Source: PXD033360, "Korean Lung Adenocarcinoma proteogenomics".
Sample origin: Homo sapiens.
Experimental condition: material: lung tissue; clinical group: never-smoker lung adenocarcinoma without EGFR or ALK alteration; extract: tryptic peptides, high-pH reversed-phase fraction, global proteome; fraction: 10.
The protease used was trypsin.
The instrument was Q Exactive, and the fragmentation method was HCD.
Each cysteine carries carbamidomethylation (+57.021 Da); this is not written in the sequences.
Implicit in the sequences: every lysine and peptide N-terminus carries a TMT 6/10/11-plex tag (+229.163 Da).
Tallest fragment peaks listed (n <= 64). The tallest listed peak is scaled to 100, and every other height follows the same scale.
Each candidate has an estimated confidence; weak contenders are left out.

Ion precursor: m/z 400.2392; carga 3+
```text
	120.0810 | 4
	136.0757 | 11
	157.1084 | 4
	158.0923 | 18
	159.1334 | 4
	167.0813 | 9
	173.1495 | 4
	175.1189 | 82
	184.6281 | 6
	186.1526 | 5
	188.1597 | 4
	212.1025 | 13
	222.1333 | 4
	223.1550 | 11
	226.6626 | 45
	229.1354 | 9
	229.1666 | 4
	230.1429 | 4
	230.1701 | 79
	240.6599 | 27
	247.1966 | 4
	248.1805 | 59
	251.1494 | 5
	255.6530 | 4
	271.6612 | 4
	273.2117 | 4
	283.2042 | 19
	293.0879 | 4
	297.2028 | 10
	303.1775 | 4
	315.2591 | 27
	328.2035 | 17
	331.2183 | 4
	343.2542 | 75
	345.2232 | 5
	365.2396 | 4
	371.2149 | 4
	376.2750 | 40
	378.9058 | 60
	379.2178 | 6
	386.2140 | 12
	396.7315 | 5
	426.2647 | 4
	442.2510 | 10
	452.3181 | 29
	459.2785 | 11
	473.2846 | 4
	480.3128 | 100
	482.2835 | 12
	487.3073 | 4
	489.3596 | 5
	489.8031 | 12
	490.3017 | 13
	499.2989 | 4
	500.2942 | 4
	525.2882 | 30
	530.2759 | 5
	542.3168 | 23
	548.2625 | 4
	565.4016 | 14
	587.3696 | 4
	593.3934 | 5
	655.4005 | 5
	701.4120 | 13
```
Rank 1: LHIM[+15.9949]AGRR 0.98
Formula: C48[13C]4H92N17[15N]O12S
Error: -0.8 ppm
Matched intensity: 59%
Bonds covered: 6 of 7
Protein's organism: Homo sapiens
Stretches of unproven order: A5-G6
Marked peaks: y1-H2O = 157.1084 | y1-NH3 = 158.0923 | y1 = 175.1189 | int(HI-CO) = 223.1550 | y4++ = 230.1429 | tag ion = 230.1701 | b2++ = 240.6599 | int(HI) = 251.1494 | b3++ = 297.2028 | a1 = 315.2591 | y2 = 331.2183 | b1 = 343.2542 | y3-NH3 = 371.2149 | p-CH4SO+++ = 378.9058 | y4-NH3 = 442.2510 | a2 = 452.3181 | y4 = 459.2785 | b2 = 480.3128 | y5-CH4SO = 542.3168 | a3 = 565.4016 | b3 = 593.3934 | y6-CH4SO = 655.4005